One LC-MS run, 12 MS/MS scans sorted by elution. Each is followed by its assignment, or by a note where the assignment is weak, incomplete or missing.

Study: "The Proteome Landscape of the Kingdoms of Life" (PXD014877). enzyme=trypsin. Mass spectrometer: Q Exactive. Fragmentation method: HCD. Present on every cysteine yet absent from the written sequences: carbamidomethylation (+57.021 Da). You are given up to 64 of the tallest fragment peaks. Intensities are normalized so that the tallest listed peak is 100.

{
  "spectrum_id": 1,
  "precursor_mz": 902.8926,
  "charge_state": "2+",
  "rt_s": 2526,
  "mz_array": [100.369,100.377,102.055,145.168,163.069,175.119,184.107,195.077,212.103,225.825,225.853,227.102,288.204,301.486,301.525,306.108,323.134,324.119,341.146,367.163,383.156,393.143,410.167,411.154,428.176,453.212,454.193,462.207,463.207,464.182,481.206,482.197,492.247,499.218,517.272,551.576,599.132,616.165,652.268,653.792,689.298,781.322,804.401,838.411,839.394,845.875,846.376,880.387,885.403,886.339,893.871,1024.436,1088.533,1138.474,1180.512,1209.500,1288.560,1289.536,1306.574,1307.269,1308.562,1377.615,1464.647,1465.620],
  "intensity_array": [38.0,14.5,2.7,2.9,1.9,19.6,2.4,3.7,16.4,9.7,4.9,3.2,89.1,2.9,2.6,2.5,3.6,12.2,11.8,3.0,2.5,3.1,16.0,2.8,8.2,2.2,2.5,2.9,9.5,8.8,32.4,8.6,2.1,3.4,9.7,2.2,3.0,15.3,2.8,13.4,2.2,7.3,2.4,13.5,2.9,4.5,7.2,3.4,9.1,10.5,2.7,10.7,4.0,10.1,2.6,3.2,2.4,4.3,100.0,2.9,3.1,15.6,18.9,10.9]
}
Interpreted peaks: Imm-E 102.055; y1 175.119; a2 184.107; b2-NH3 195.077; b2 212.103; PE internal 227.102; b3-H2O 323.134; b3-NH3 324.119; b3 341.146; b4-H2O 410.167; b4-NH3 411.154; b4 428.176; b5-H2O 481.206; b5-NH3 482.197; y4 492.247; b5 499.218; y5 652.268; y12++ 653.792; y13++ 689.298; y6 781.322; y16++ 845.875; y16++ isotope 846.376; y7 880.387; precursor-H2O++ 893.871; y9 1024.436; y10 1138.474; y11 1209.500; y12-H2O 1288.560; y12-NH3 1289.536; y12 1306.574; y13 1377.615; y14 1464.647
Rank 1: NPESAPANGSVECSTER [99%]
Elemental formula: C70H113N23O31S | Explained intensity: 55% | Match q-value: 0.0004

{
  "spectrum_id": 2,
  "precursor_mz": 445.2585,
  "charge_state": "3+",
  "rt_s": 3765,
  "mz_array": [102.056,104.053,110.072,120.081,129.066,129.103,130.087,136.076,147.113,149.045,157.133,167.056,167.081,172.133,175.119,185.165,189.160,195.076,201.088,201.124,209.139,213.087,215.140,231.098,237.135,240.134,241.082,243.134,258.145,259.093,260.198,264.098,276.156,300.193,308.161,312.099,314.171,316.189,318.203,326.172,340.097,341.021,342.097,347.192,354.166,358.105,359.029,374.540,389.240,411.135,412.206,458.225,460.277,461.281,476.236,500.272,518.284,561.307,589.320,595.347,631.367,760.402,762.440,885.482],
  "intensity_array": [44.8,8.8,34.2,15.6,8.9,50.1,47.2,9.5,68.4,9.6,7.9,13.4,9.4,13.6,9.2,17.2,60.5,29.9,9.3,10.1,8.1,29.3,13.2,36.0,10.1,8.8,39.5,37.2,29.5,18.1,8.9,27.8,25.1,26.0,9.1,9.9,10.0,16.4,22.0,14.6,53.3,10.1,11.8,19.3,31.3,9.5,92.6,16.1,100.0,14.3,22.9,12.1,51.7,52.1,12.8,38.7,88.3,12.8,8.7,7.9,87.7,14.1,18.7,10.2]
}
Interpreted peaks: Imm-E 102.056; Imm-H 110.072; y1-H2O 129.103; y1-NH3 130.087; y1 147.113; a2 185.165; y2-H2O 258.145; y2 276.156; y9+++ 374.540; y9++ 561.307; y7 885.482
Rank 1: VLHVELNRPEK [90%]
Elemental formula: C59H100N18O17 | Explained intensity: 21% | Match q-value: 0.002 | Taxon: Gallus gallus

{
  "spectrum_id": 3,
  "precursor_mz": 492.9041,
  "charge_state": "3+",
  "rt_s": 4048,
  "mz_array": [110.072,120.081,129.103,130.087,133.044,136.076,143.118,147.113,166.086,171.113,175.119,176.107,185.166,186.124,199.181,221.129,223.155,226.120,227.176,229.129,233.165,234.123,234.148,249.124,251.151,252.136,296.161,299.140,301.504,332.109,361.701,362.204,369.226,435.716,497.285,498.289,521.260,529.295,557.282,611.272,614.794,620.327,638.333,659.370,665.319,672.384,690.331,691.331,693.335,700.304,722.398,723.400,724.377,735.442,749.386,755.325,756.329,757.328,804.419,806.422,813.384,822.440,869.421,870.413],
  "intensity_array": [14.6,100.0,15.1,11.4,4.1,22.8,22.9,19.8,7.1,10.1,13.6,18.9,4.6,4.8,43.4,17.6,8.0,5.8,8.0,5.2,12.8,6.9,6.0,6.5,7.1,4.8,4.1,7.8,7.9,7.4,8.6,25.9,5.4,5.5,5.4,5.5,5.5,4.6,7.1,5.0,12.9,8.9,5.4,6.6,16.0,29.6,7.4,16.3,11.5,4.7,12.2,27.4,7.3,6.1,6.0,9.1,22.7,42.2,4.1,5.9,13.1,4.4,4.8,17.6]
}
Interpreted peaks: Imm-H 110.072; Imm-F 120.081; y1-H2O 129.103; y1-NH3 130.087; y1 147.113; a2 221.129; y2 234.148; b2 249.124; TDD internal 332.109; y5 521.260; y10++ 557.282; y11++ 614.794; y6 620.327; y12++ 665.319
Rank 1: FTDDLQHVESASK [99%]
Elemental formula: C63H97N17O24 | Explained intensity: 31% | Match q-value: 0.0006

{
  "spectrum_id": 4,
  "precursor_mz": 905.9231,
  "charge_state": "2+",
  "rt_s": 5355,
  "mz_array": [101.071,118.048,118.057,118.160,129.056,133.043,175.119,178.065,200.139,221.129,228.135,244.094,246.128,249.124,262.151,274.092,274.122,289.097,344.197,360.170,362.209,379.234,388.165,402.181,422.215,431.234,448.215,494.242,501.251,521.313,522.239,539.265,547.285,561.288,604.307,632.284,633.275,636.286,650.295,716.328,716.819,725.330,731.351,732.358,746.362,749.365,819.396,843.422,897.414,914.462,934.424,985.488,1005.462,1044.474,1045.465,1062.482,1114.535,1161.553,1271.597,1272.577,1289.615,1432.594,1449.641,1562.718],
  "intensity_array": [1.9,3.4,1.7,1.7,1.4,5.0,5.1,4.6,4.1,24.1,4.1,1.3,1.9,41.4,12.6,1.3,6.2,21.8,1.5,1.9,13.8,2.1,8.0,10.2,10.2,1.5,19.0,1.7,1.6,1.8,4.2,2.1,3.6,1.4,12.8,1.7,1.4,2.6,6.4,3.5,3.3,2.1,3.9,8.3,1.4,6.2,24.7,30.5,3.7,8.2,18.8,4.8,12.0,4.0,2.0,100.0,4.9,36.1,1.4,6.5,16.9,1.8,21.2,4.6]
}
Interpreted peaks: Imm-Q 101.071; Imm-C(cam) 133.043; y1 175.119; QV-CO internal 200.139; a2 221.129; QV internal 228.135; GAD internal 244.094; IC-CO internal 246.128; b2 249.124; y2 262.151; IC internal 274.122; CQ internal 289.097; b3-H2O 344.197; b3 362.209; CQV internal 388.165; ICQ internal 402.181; y4 448.215; a4 494.242; ICQV internal 501.251; b4 522.239; y5 547.285; y6 604.307; b5-H2O 632.284; b5-NH3 633.275; b5 650.295; y14++ 725.330; b6-H2O 731.351; y7 732.358; b6 749.365; y8 819.396; precursor-NH3++ 897.414; y9 934.424; y10 1005.462; y11-H2O 1044.474; y11-NH3 1045.465; y11 1062.482; y12 1161.553; y13-H2O 1271.597; y13-NH3 1272.577; y13 1289.615; y14 1449.641; y15 1562.718
Rank 1: TFICQVGADSQGVGESR [99%]
Elemental formula: C74H119N23O28S | Explained intensity: 84% | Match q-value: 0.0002

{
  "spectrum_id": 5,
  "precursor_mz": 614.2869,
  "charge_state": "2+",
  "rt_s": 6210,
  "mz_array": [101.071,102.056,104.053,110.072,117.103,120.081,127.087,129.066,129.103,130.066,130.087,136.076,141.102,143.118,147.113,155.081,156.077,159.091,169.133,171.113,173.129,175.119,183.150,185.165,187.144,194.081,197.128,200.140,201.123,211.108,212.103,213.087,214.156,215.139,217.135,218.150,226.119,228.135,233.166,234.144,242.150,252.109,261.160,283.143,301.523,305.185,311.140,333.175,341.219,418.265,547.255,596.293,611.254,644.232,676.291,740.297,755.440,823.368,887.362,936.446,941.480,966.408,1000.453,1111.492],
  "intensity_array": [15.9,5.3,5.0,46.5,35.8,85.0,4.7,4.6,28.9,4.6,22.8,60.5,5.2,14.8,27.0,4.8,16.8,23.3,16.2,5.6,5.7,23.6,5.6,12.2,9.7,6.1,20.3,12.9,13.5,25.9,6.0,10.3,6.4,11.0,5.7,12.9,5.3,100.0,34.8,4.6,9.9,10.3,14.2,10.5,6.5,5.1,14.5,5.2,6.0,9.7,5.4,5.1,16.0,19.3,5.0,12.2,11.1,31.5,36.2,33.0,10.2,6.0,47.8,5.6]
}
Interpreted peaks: Imm-Q 101.071; Imm-E 102.056; Imm-M 104.053; Imm-F 120.081; y1-H2O 129.103; y1-NH3 130.087; y1 147.113; a2 200.140; y2-NH3 201.123; b2-NH3 211.108; y2 218.150; b2 228.135; y3 333.175; b3 341.219; y5-CH4SO 547.255; y5 611.254; y6 740.297; y7-CH4SO 823.368; y7 887.362; y8-CH4SO 936.446; y8 1000.453; y9-NH3 1111.492
Rank 1: VQIFEM[Oxidation]MDAK [50%]; alternatively VQIFEMM[Oxidation]DAK [40%]

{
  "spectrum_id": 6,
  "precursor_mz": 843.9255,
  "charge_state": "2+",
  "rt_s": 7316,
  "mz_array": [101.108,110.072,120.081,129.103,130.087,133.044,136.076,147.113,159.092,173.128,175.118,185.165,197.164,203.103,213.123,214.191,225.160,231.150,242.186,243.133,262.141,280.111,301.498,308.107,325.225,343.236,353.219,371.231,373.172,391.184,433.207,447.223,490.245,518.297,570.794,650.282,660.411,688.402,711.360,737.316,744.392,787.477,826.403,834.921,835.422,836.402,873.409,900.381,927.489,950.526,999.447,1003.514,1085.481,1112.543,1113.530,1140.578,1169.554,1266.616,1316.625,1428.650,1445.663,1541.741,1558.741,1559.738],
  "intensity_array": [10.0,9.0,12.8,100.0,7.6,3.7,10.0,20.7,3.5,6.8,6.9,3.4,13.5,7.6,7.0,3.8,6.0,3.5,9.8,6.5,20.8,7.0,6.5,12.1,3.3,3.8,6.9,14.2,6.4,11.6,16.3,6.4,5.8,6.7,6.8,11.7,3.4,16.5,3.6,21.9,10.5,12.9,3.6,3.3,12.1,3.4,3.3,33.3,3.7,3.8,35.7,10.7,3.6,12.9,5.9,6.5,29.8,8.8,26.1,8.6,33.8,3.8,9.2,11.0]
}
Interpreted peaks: a1 101.108; Imm-F 120.081; y1-H2O 129.103; y1-NH3 130.087; Imm-C(cam) 133.044; Imm-Y 136.076; y1 147.113; a2 214.191; b2-NH3 225.160; b2 242.186; IE internal 243.133; y2 262.141; a3 343.236; b3-H2O 353.219; b3 371.231; y3-H2O 373.172; y3 391.184; IEFG internal 447.223; y4 490.245; b4 518.297; y5 650.282; a6 660.411; b6 688.402; y6 737.316; b7 787.477; precursor-H2O++ 834.921; precursor-NH3++ 835.422; y7 900.381; b8 950.526; y8 999.447; y9 1112.543; y10 1169.554; y11 1316.625; y12-NH3 1428.650; y12 1445.663; y13-NH3 1541.741; y13 1558.741; y13 isotope 1559.738
Rank 1: KIEFGIVYSCVEDK [99%]
Elemental formula: C76H119N17O24S | Explained intensity: 76% | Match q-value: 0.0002 | Taxon: Gallus gallus

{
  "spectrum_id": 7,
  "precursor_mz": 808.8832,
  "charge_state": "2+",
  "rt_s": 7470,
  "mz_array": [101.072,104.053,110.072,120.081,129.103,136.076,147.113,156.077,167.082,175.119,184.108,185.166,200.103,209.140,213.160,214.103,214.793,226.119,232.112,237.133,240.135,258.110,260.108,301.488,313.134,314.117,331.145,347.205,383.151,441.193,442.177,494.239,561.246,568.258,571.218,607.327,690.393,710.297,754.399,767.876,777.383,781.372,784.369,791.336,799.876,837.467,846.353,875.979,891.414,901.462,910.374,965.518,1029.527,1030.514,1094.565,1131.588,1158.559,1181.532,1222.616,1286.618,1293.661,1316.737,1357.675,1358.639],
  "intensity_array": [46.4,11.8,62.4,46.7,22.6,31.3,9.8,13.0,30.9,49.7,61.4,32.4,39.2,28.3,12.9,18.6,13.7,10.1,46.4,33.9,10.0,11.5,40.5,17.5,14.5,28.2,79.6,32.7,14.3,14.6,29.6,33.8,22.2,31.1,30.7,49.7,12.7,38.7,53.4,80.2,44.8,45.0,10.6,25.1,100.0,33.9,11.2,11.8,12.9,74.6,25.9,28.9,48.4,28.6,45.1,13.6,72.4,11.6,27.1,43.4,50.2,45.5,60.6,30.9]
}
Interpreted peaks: a1 101.072; Imm-M 104.053; Imm-F 120.081; y1 175.119; AQ internal 200.103; a2 232.112; QE internal 258.110; b2 260.108; b3-H2O 313.134; b3-NH3 314.117; b3 331.145; y3 347.205; b4-H2O 441.193; b4-NH3 442.177; y4 494.239; b5-NH3 571.218; y5 607.327; y6-CH4SO 690.393; y6 754.399; precursor-H2O++ 799.876; y7-CH4SO 837.467; b7-NH3 846.353; y7 901.462; y8-CH4SO 965.518; y8 1029.527; y9-CH4SO 1094.565; y9 1158.559; y10 1286.618; y11-CH4SO 1293.661; y11 1357.675
Rank 1: QMAQEQFFLM[Oxidation]ATR [99%]
Elemental formula: C70H109N19O21S2 | Explained intensity: 57% | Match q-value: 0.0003

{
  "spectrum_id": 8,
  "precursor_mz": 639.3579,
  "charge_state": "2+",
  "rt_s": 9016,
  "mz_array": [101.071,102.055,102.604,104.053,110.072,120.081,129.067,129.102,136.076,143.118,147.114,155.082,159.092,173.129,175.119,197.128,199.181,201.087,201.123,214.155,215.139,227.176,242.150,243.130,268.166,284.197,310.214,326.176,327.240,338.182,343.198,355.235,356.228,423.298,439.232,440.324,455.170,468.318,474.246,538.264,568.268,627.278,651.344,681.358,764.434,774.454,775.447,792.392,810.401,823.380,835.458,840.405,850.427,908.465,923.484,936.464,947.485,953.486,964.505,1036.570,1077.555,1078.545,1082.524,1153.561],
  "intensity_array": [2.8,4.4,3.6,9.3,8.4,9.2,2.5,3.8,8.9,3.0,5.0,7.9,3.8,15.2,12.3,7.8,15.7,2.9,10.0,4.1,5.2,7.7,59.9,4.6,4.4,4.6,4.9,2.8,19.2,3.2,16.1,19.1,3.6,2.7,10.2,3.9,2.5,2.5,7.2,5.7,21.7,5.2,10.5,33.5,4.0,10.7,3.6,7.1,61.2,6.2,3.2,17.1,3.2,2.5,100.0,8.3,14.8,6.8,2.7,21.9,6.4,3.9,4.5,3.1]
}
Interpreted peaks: a2 101.071; Imm-E 102.055; b2 129.067; Imm-Y 136.076; y1 175.119; LI-CO internal 199.181; a3 214.155; LI internal 227.176; b3 242.150; GLI internal 284.197; a4 327.240; y2 338.182; b4 355.235; y3 439.232; a5 440.324; b5 468.318; y4 568.268; y5 681.358; y6-H2O 792.392; y6 810.401; y7 923.484; y8 1036.570
Rank 1: AGLILEIETYR [99%]
Elemental formula: C58H96N14O18 | Explained intensity: 61% | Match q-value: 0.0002

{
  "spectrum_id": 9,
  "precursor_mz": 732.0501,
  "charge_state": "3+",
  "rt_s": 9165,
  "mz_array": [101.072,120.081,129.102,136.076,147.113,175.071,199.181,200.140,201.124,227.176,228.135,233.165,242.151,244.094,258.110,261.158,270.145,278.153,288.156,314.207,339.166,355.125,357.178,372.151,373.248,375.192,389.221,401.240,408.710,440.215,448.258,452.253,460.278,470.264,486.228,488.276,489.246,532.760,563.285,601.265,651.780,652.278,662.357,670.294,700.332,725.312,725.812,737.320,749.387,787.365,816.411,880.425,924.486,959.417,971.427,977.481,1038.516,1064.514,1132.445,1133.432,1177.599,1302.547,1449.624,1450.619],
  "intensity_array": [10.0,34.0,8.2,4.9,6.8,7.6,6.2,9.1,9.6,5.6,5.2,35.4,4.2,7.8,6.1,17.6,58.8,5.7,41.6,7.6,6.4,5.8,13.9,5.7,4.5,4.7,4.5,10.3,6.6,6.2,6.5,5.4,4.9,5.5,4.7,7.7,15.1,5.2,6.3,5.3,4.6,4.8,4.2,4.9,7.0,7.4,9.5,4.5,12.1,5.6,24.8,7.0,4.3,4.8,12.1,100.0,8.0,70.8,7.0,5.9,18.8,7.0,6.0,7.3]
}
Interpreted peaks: y1-H2O 129.102; y1 147.113; b3-H2O 270.145; b3 288.156; y8++ 408.710; y13-H2O++ 662.357; y8 816.411; b9 924.486; b10 1038.516
Rank 1: SVTHLDSLANINIPGADTLDK [90%]
Elemental formula: C94H156N26O34 | Explained intensity: 21% | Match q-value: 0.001 | Taxon: Gallus gallus

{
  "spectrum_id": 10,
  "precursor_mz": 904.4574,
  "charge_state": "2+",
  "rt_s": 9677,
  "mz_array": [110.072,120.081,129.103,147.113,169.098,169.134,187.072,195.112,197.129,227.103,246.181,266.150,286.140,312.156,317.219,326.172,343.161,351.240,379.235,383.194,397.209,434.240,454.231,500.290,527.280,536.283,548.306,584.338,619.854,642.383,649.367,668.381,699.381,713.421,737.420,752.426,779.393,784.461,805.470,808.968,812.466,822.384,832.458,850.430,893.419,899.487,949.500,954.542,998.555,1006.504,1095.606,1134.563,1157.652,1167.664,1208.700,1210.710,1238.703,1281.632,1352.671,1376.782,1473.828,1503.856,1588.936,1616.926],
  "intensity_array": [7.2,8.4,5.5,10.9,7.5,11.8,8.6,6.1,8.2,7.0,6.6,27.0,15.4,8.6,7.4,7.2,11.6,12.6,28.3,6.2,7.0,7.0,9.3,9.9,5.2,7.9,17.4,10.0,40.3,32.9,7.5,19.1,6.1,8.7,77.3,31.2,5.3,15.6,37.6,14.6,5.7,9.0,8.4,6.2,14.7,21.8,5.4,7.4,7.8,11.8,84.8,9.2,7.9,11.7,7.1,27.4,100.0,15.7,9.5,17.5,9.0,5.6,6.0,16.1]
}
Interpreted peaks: Imm-F 120.081; y1-H2O 129.103; y1 147.113; b4 343.161; b6 527.280; y8 822.384; y9 893.419; y10 1006.504; y11 1134.563; y12 1281.632; y13 1352.671
Rank 1: GGLDLAFQLATTDEASAK [90%]
Elemental formula: C78H126N20O29 | Explained intensity: 11% | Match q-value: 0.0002 | Taxon: Gallus gallus
Probably co-isolated: DAVLHLRPPPAAPPALPVDAAPEVAVK, charge 3, m/z 904.51; its peaks: b2 187.072; y2 246.181; b3 286.140; y3 317.219; b5 536.283; y6 642.383; b6 649.367; y7 713.421; y8 784.461; b7 805.470; y9 899.487; y10 998.555; y11 1095.606; b11 1167.664; b12 1238.703; y14 1376.782; y15 1473.828; b16 1616.926

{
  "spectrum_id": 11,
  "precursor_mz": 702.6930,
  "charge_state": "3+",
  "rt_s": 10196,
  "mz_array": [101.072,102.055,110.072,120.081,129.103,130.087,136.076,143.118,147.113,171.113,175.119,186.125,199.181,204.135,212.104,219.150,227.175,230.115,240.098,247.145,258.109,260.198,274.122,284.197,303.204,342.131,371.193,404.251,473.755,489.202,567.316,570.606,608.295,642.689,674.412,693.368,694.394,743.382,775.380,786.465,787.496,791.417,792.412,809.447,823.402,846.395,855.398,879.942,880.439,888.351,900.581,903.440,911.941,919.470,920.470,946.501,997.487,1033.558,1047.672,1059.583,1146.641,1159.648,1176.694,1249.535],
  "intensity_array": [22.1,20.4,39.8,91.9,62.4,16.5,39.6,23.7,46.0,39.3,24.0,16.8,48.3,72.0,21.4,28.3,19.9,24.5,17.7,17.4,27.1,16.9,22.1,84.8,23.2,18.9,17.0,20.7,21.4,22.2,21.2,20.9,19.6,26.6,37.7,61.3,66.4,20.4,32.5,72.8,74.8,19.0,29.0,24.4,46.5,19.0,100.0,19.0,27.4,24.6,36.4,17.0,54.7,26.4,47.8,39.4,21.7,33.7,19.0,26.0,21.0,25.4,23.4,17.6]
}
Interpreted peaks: Imm-E 102.055; Imm-H 110.072; y1-H2O 129.103; y1-NH3 130.087; Imm-Y 136.076; a2 143.118; y1 147.113; b2 171.113; y2-H2O 186.125; y2 204.135; b3 284.197; y3 303.204; y4 404.251; y8++ 473.755; y5 567.316; y15+++ 608.295; y13-CH4SO++ 743.382; y13++ 775.380; y7-NH3 792.412; y7 809.447; y14-CH4SO++ 823.402; y14-H2O++ 846.395; y14++ 855.398; y15-CH4SO++ 879.942; y15-CH4SO++ isotope 880.439; y15++ 911.941; y8 946.501; y9 1059.583
Rank 1: LGIICM[Oxidation]EDVIHEIYTVGK [99%]
Elemental formula: C93H152N22O29S2 | Explained intensity: 47% | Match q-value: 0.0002 | Taxon: Gallus gallus

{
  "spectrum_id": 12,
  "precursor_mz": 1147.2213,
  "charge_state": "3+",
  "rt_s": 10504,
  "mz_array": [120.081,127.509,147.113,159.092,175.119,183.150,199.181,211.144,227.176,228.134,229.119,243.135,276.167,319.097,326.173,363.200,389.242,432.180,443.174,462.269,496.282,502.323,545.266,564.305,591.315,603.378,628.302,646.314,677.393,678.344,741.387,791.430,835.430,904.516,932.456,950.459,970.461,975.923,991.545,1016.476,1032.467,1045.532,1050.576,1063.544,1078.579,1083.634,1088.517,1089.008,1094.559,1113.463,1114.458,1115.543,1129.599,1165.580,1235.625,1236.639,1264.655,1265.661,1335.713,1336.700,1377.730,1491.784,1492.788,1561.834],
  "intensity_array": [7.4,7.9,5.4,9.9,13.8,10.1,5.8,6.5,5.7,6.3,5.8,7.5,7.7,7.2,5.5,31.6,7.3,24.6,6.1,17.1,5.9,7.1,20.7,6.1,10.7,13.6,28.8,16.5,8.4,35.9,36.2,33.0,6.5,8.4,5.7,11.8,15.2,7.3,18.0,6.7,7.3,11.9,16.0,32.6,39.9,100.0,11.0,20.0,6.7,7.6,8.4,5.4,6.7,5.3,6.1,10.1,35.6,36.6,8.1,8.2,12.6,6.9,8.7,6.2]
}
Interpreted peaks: Imm-W 159.092; y1 175.119; LP-CO internal 183.150; a2 199.181; LP internal 211.144; b2 227.176; NL internal 228.134; DL internal 229.119; y2 276.167; DLP internal 326.173; y3 363.200; y4 462.269; b5 496.282; y5 591.315; y6 678.344; y7 791.430; b10 835.430; y8 904.516; b11-H2O 932.456; b11 950.459; y9 991.545; b12-H2O 1045.532; b12 1063.544; y10 1078.579; y19-NH3++ 1088.517; y11 1264.655; y11 isotope 1265.661; y12 1377.730; y13 1491.784; y13 isotope 1492.788
Rank 1: LLGPDGPGGADLPSEEEEGQNLWSSILSEVSTR [99%]
Elemental formula: C147H231N39O56 | Explained intensity: 50% | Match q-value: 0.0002